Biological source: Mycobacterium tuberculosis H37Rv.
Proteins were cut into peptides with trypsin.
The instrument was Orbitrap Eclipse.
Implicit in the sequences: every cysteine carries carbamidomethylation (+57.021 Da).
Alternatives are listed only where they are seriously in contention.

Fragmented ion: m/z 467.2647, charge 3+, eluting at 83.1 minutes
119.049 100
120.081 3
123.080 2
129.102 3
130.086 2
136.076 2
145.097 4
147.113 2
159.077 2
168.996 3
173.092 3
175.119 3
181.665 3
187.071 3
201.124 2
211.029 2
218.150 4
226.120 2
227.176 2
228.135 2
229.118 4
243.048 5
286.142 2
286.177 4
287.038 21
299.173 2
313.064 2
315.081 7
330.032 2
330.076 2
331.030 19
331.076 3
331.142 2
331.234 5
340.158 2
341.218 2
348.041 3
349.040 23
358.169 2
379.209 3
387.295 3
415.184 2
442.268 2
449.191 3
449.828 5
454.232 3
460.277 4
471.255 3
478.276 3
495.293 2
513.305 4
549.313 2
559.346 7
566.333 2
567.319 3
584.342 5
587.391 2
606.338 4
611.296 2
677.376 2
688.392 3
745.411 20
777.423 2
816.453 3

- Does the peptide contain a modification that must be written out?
  No, none.

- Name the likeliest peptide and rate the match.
  TALLNAAGEVELAK [99%]

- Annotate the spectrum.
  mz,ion
745.411,y7
559.346,y5
584.342,b6
331.234,y3
145.097,a2
286.177,b3
218.150,y2
460.277,y4
513.305,b5
816.453,y8
129.102,y1-H2O
567.319,b6-NH3
688.392,y6
173.092,b2
415.184,internal GEVE
147.113,y1
341.218,internal LLN
442.268,y4-H2O
566.333,b6-H2O
130.086,y1-NH3
299.173,internal LNA
286.142,internal GEV
201.124,y2-NH3
495.293,b5-H2O